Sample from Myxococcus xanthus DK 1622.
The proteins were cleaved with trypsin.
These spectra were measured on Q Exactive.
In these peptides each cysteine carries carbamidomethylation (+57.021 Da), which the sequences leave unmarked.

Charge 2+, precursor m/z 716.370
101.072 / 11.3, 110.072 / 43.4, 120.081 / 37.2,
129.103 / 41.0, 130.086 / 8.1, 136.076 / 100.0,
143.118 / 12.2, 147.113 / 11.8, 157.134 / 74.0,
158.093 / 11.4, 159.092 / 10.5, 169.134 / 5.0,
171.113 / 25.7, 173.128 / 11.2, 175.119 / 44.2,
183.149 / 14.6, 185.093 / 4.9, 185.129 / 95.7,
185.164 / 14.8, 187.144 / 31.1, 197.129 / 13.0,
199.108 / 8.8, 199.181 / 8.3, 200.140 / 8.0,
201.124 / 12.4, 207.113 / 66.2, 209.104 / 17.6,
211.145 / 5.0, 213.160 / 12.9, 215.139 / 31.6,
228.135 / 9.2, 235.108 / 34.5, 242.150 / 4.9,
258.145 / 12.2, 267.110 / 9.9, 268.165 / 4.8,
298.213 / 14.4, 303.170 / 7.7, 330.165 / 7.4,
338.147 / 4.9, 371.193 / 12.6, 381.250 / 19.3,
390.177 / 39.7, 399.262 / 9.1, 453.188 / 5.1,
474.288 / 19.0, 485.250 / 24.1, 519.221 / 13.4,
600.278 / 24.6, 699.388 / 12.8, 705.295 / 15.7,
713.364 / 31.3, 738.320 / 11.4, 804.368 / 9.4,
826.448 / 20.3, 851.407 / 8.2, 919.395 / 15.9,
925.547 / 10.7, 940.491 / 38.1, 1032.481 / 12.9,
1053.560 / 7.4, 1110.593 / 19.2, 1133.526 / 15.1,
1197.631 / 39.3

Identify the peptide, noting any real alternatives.
AYSGLNLLDFYR (firm, 99%)

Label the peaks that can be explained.
136.08,imm. Y
207.11,a2
175.12,y1
1197.63,y10
940.49,y7
120.08,imm. F
235.11,b2
713.36,y5
600.28,y4
485.25,y3
826.45,y6
1110.59,y9
258.15,int. SGL
158.09,y1-NH3

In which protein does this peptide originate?
Histidinol dehydrogenase (hisD, Q1D4L9), residues 385 to 396.

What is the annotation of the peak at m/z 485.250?
It is y3 at m/z 485.250: the last 3 residues (FYR), charge 1+.